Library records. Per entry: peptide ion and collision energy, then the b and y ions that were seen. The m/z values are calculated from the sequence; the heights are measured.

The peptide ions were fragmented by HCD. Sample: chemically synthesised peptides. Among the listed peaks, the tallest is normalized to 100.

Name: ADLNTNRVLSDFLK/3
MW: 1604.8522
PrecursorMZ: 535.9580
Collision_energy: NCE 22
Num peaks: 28
147.113 4 y1
187.071 40 b2
260.197 4 y2
300.155 13 b3
305.166 1 y5++
361.708 2 y6++
393.199 10 b7++
407.265 4 y3
414.198 4 b4
442.733 9 b8++
489.293 3 y8++
499.275 5 b9++
515.246 2 b5
522.292 2 y4
542.791 1 b10++
546.314 15 y9++
596.838 46 y10++
600.304 2 b11++
609.324 18 y5
653.859 94 y11++
673.839 1 b12++
710.401 100 y12++
722.408 13 y6
730.381 1 b13++
767.915 33 y13++
785.390 2 b7
821.477 2 y7
884.458 2 b8

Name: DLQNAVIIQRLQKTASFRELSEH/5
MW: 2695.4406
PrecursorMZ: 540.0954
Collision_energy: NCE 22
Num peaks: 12
156.077 39 y1
229.118 100 b2
357.177 20 b3
392.860 8 y10+++
542.257 36 b5
610.659 29 y15+++
641.325 16 b6
648.353 90 y16+++
686.048 90 y17+++
719.071 18 y18+++
742.750 11 y19+++
780.764 9 y20+++

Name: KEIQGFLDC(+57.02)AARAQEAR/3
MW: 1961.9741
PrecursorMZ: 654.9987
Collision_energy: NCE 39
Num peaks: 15
175.119 100 y1
246.156 33 y2
258.145 11 b2
371.229 8 b3
401.220 4 y7++
503.257 4 y4
516.754 58 y9++
556.309 4 b5
574.294 21 y5
630.809 5 y11++
704.344 7 y12++
732.854 35 y13++
796.884 19 y14++
853.426 25 y15++
917.947 19 y16++

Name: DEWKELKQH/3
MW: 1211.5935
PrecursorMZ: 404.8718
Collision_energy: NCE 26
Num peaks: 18
156.077 33 y1
206.619 2 y3++
245.077 22 b2
263.161 29 y4++
284.135 7 y2
327.682 3 y5++
391.730 20 y6++
412.230 14 y3
431.156 4 b3
484.769 100 y7++
525.314 7 y4
529.269 2 b8++
549.291 9 y8++
559.251 2 b4
654.357 19 y5
688.294 14 b5
782.452 5 y6
801.378 2 b6

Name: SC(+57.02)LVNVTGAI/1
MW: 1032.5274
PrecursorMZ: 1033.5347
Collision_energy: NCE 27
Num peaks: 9
248.070 22 b2
361.154 76 b3
361.208 18 y4
460.222 43 b4
574.265 26 b5
673.334 100 b6
774.381 26 b7
831.403 8 b8
902.440 36 b9

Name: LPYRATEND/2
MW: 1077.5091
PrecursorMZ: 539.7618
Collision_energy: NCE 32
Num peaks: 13
134.045 15 y1
211.144 11 b2
248.088 25 y2
416.222 3 b7++
473.243 2 b8++
483.220 63 y8++
601.346 4 b5
702.393 10 b6
705.316 12 y6
831.436 42 b7
868.380 62 y7
945.479 8 b8
965.432 100 y8

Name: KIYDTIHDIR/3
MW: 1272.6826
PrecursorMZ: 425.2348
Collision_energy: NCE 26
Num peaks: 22
175.119 9 y1
242.186 4 b2
270.648 58 y4++
288.203 100 y2
327.190 5 y5++
377.714 28 y6++
403.230 36 y3
405.250 1 b3
435.227 21 y7++
436.237 3 b7++
493.751 11 b8++
516.759 99 y8++
520.277 8 b4
540.289 80 y4
573.301 50 y9++
621.324 12 b5
653.373 14 y5
734.408 8 b6
754.421 19 y6
869.448 32 y7
871.467 2 b7
1032.511 9 y8

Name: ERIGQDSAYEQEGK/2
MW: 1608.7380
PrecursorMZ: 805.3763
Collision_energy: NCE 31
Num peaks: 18
147.113 26 y1
204.134 100 y2
286.151 20 b2
333.177 57 y3
461.235 36 y4
590.278 21 y5
699.342 82 b6
740.855 20 y13++
753.341 25 y6
786.374 22 b7
857.411 40 b8
911.411 39 y8
1020.474 60 b9
1026.438 17 y9
1149.517 89 b10
1277.576 40 b11
1406.618 55 b12
1463.640 21 b13

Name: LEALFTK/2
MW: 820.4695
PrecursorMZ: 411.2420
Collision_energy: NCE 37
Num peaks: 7
147.113 92 y1
243.134 42 b2
248.160 100 y2
314.171 32 b3
395.229 76 y3
508.313 22 y4
579.350 35 y5

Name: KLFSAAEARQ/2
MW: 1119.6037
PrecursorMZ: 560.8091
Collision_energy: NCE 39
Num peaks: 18
147.076 7 y1
242.186 16 b2
287.651 1 y5++
303.178 5 y2
374.215 45 y3
389.255 7 b3
476.287 1 b4
487.775 1 b9++
503.257 9 y4
547.324 2 b5
574.294 21 y5
618.361 1 b6
645.331 24 y6
732.363 60 y7
747.404 1 b7
818.441 1 b8
879.432 100 y8
992.516 39 y9

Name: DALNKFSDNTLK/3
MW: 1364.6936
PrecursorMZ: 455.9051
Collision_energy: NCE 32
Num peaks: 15
147.113 42 y1
187.071 49 b2
260.197 17 y2
300.155 5 b3
361.245 10 y3
475.287 23 y4
476.759 33 y8++
533.780 52 y9++
590.314 50 y5
590.322 50 y10++
625.841 5 y11++
677.346 66 y6
824.415 100 y7
952.510 29 y8
1066.553 6 y9

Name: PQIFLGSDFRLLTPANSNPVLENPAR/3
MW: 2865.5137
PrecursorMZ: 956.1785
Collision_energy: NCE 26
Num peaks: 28
175.119 17 y1
226.119 100 b2
339.203 52 b3
448.253 12 y8++
457.252 16 y4
486.271 27 b4
581.306 7 b10++
586.294 8 y5
599.355 21 b5
637.848 6 b11++
689.857 31 y13++
694.390 10 b12++
699.378 8 y6
740.381 9 y14++
744.914 24 b13++
858.436 12 b8
895.500 52 y8
986.518 16 b18++
1005.050 31 y18++
1009.543 11 y9
1096.575 11 y10
1106.079 9 y20++
1134.590 75 y21++
1191.132 33 y22++
1264.666 81 y23++
1321.208 50 y24++
1378.707 24 y13
1488.821 11 b13

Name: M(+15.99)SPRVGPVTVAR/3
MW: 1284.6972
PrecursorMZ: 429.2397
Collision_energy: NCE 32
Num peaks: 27
173.116 1 y3++
175.119 24 y1
223.640 4 y4++
235.075 8 b2
244.618 2 b4++
246.156 21 y2
294.152 1 b5++
321.700 5 y6++
322.663 6 b6++
332.127 1 b3
345.224 29 y3
350.211 1 y7++
371.189 3 b7++
420.723 1 b8++
446.272 92 y4
477.796 4 y9++
488.229 2 b4
526.322 100 y10++
545.341 21 y5
569.838 28 y11++
587.297 1 b5
642.393 7 y6
644.318 14 b6
699.415 6 y7
798.483 6 y8
840.440 1 b8
941.487 1 b9

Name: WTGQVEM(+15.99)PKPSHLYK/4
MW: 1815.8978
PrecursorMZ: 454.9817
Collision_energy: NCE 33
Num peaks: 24
147.113 63 y1
280.663 6 y4++
288.134 11 b2
310.176 58 y2
323.855 4 y8+++
345.156 7 b3
372.706 9 y6++
372.867 4 y9+++
415.881 3 y10+++
423.260 23 y3
436.753 9 y7++
448.904 7 y11+++
485.279 23 y8++
503.250 6 b13+++
558.797 52 y9++
560.319 10 y4
623.318 31 y10++
647.351 15 y5
672.853 45 y11++
736.882 4 y12++
744.404 100 y6
765.393 12 y13++
872.499 9 y7
969.552 39 y8